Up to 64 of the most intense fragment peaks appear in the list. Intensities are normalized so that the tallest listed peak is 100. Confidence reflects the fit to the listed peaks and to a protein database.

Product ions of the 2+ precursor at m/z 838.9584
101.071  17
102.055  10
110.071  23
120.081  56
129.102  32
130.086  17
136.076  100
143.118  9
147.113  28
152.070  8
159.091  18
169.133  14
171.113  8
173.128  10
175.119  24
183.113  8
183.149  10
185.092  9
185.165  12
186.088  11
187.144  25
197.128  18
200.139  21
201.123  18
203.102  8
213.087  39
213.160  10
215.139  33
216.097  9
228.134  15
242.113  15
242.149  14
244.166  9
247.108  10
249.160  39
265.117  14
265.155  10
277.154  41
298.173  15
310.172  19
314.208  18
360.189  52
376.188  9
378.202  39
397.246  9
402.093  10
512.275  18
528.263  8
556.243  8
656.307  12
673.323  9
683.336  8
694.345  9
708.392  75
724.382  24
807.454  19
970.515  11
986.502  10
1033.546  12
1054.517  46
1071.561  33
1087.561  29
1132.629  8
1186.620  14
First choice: unidentified
Measured neutral mass: 1675.902 Da

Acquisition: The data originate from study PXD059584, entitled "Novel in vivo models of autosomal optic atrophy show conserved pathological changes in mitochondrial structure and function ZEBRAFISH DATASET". Species sampled: Danio rerio. The study tests how loss of Opa1, the gene behind autosomal optic atrophy, affects mitochondrial proteins in vivo, using zebrafish opa1 crispant larvae. Heads of opa1 crispant and buffer-injected control larvae at about 123 hours post fertilisation were compared by label-free proteomics. Experimental condition: material: larval heads. The protease used was trypsin. Instrument used: Q Exactive. Note that fragments of known charge are reported as if singly charged.